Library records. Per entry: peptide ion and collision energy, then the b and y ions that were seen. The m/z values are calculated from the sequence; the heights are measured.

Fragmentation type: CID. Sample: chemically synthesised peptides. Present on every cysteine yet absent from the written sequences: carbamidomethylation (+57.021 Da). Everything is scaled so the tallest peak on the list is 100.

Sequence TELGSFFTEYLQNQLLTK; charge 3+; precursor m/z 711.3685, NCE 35
-----
  231.098,14.3 b2
  344.182,4.8 b3
  602.387,1.2 y5
  635.304,2.4 b6
  675.867,1.2 y11^2
  749.401,2.4 y12^2
  782.372,2.4 b7
  822.935,2.4 y13^2
  844.489,4.8 y7
  866.451,4.8 y14^2
  894.962,29.8 y15^2
  951.504,100.0 y16^2
  957.573,2.4 y8
  1012.462,2.4 b9
  1016.025,1.2 y17^2
  1175.526,2.4 b10
-----

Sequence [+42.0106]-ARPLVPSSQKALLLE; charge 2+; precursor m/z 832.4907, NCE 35
-----
  270.156,4.0 b2
  480.293,6.0 b4
  579.361,100.0 b5
  589.338,8.0 b11^2
  645.880,8.0 b12^2
  676.414,2.0 b6
  686.445,2.0 y6
  702.422,4.0 b13^2
  758.964,4.0 b14^2
  763.446,6.0 b7
  775.967,1.0 y14^2
  814.503,1.0 y7
  850.478,5.0 b8
  978.537,15.0 b9
  1085.620,12.0 y10
  1106.632,9.0 b10
  1177.669,6.0 b11
  1184.688,1.0 y11
  1290.753,3.0 b12
  1394.825,3.0 y13
-----

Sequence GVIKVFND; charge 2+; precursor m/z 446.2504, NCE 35
-----
  134.045,6.0 y1
  157.097,24.0 b2
  248.088,27.0 y2
  249.176,4.0 b5^2
  270.181,16.0 b3
  368.205,34.0 y6^2
  379.732,11.0 b7^2
  395.156,15.0 y3
  398.276,10.0 b4
  417.740,20.0 y7^2
  494.225,15.0 y4
  497.345,17.0 b5
  622.320,37.0 y5
  644.413,46.0 b6
  735.404,100.0 y6
  758.456,36.0 b7
-----

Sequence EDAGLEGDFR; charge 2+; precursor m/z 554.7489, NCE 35
-----
  175.119,3.0 y1
  245.077,5.0 b2
  316.114,3.0 b3
  322.187,29.0 y2
  368.685,1.0 y6^2
  373.135,3.0 b4
  397.196,3.0 y7^2
  432.714,12.0 y8^2
  437.214,7.0 y3
  486.219,14.0 b5
  490.228,3.0 y9^2
  494.236,86.0 y4
  615.262,10.0 b6
  623.278,100.0 y5
  736.362,12.0 y6
  787.310,10.0 b8
  793.384,18.0 y7
  864.421,12.0 y8
  934.379,1.0 b9
-----

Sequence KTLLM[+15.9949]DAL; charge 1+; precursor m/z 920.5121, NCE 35
-----
  343.234,3.0 b3
  456.318,22.0 b4
  465.201,6.0 y4
  578.285,15.0 y5
  603.353,19.0 b5
  691.370,8.0 y6
  718.380,88.0 b6
  789.417,100.0 b7
  792.417,17.0 y7
-----

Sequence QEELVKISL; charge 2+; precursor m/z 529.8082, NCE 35
-----
  219.134,9.1 y2
  258.108,3.0 b2
  332.218,3.0 y3
  460.313,100.0 y4
  464.261,6.1 b8^2
  559.381,24.2 y5
  599.304,9.1 b5
  672.465,9.1 y6
  801.508,12.1 y7
  840.483,6.1 b7
-----

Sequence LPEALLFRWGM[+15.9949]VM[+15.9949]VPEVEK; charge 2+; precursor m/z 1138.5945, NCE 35
-----
  601.319,100.0 y5
  700.388,10.0 y6
  838.439,10.0 b14^2
  847.423,10.0 y7
  940.561,30.0 b8
  1001.020,10.0 b17^2
  1033.526,20.0 y17^2
  1082.052,10.0 y18^2
  1126.641,10.0 b9
  1330.698,10.0 b11
  1336.628,10.0 y11
  1429.766,20.0 b12
  1576.802,10.0 b13
  1639.797,20.0 y13
  1675.870,60.0 b14
-----

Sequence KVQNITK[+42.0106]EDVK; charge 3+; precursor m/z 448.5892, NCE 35
-----
  147.113,8.0 y1
  228.171,6.0 b2
  235.640,1.0 b4^2
  245.629,3.0 y4^2
  246.181,31.0 y2
  292.182,34.0 b5^2
  330.682,13.0 y5^2
  342.706,93.0 b6^2
  356.229,12.0 b3
  361.208,8.0 y3
  381.206,41.0 y6^2
  427.758,11.0 b7^2
  437.748,7.0 y7^2
  470.272,42.0 b4
  490.251,30.0 y4
  492.280,3.0 b8^2
  494.769,22.0 y8^2
  549.793,32.0 b9^2
  558.798,3.0 y9^2
  583.356,41.0 b5
  599.327,21.0 b10^2
  608.333,1.0 y10^2
  660.356,84.0 y5
  684.404,6.0 b6
  761.404,100.0 y6
  854.509,3.0 b7
-----

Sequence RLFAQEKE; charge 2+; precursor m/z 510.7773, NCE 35
-----
  148.060,2.0 y1
  270.192,4.0 b2
  276.155,14.0 y2
  405.198,5.0 y3
  417.261,18.0 b3
  437.251,4.0 b7^2
  488.298,26.0 b4
  533.257,1.0 y4
  604.294,4.0 y5
  616.357,51.0 b5
  745.399,100.0 b6
  751.362,2.0 y6
  864.446,2.0 y7
  873.494,17.0 b7
-----

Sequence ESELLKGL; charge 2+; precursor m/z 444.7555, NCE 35
-----
  132.102,5.0 y1
  189.123,6.0 y2
  217.082,1.0 b2
  317.218,100.0 y3
  379.208,21.0 b7^2
  430.302,32.0 y4
  543.386,8.0 y5
  572.293,2.0 b5
  672.429,3.0 y6
  700.388,2.0 b6
  757.409,30.0 b7
-----

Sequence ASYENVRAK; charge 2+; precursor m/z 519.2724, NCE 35
-----
  159.076,2.0 b2
  218.150,5.0 y2
  294.185,2.0 y5^2
  322.140,2.0 b3
  358.706,3.0 y6^2
  374.251,23.0 y3
  410.701,3.0 b7^2
  440.238,100.0 y7^2
  446.220,4.0 b8^2
  451.182,7.0 b4
  473.319,15.0 y4
  483.754,45.0 y8^2
  565.225,3.0 b5
  587.362,44.0 y5
  664.294,4.0 b6
  716.405,32.0 y6
  820.395,10.0 b7
  879.468,13.0 y7
  891.432,9.0 b8
-----

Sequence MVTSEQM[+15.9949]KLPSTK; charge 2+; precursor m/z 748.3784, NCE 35
-----
  248.160,5.7 y2
  335.193,5.7 y3
  432.245,91.4 y4
  545.329,22.9 y5
  548.238,8.6 b5
  582.800,14.3 y10^2
  624.802,5.7 b11^2
  633.324,62.8 y11^2
  673.424,17.1 y6
  676.297,11.4 b6
  682.858,11.4 y12^2
  820.460,8.6 y7
  823.332,5.7 b7
  948.518,14.3 y8
  951.427,20.0 b8
  1064.511,100.0 b9
  1077.561,5.7 y9
  1164.593,8.6 y10
  1248.596,5.7 b11
  1265.641,14.3 y11
  1349.644,8.6 b12
-----

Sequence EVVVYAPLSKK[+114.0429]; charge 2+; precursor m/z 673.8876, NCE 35
-----
  229.118,8.0 b2
  261.156,9.0 y1
  328.187,22.0 b3
  343.713,6.0 y5^2
  379.232,3.0 y6^2
  389.251,19.0 y2
  427.255,20.0 b4
  460.764,6.0 y7^2
  476.283,9.0 y3
  510.298,14.0 y8^2
  543.813,14.0 b10^2
  559.832,32.0 y9^2
  589.367,7.0 y4
  590.318,16.0 b5
  609.366,18.0 y10^2
  661.356,66.0 b6
  686.420,100.0 y5
  757.457,59.0 y6
  758.408,14.0 b7
  871.492,5.0 b8
  920.520,72.0 y7
  958.524,14.0 b9
  1019.588,22.0 y8
  1086.619,5.0 b10
  1118.657,6.0 y9
  1217.725,9.0 y10
-----

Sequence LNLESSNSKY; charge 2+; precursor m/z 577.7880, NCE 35
-----
  182.081,13.0 y1
  228.134,64.0 b2
  310.176,10.0 y2
  341.218,26.0 b3
  397.208,14.0 y3
  407.682,5.0 y7^2
  464.225,10.0 y8^2
  470.261,42.0 b4
  487.251,21.0 b9^2
  511.251,11.0 y4
  521.246,4.0 y9^2
  557.293,8.0 b5
  598.283,23.0 y5
  644.325,4.0 b6
  685.315,100.0 y6
  758.368,5.0 b7
  814.358,80.0 y7
  845.400,13.0 b8
  927.442,100.0 y8
  973.495,37.0 b9
  1041.485,10.0 y9
-----